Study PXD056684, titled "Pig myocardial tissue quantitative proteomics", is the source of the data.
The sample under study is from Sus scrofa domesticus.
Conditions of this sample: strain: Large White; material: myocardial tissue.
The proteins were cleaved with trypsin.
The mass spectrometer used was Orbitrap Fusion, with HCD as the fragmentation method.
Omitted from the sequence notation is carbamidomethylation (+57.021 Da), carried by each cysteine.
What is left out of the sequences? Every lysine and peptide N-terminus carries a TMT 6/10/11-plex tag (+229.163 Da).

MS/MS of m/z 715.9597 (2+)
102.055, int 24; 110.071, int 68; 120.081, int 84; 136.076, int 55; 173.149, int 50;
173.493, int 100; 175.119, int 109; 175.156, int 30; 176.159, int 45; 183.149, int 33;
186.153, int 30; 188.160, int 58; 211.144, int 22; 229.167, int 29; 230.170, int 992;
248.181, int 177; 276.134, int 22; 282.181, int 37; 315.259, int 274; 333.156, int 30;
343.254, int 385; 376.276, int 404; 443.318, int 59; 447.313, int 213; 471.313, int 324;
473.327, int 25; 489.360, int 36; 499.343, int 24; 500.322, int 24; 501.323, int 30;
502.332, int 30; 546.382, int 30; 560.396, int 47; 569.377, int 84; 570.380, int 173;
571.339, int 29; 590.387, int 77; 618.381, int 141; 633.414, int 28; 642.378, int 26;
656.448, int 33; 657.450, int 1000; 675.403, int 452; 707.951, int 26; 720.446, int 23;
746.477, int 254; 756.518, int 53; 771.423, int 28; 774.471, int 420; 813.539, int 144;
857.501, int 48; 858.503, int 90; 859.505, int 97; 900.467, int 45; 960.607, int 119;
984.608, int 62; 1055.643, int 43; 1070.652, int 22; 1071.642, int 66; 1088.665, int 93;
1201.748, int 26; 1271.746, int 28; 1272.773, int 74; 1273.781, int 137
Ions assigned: 120.081: immonium F, 183.149: internal PL-CO, 211.144: internal PL, 230.170: cleaved tag, 276.134: internal QF, 282.181: internal PLA, 315.259: a1+, 333.156: internal QFG, 343.254: b1+, 376.276: y1+, 443.318: a2+, 447.313: y2+, 471.313: b2+, 560.396: y3+, 590.387: a3+, 618.381: b3+, 657.450: y4+, 675.403: b4+, 746.477: a5+, 756.518: y5+, 774.471: b5+, 813.539: y6+, 960.607: y7+, 984.608: b7+, 1055.643: b8+, 1071.642: y8-NH3+, 1088.665: y8+
Proposed peptide: IQFGVPLAK
Chance of being right: 99%
Runners-up: none in contention
Formula: C63[13C]8H117N13[15N]2O15
Theoretical neutral mass: 1429.9063 Da
Explained intensity: 75%
Bond coverage: 8 of 8
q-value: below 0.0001
Measured neutral mass: 1429.905 Da
Order not shown by the fragments: none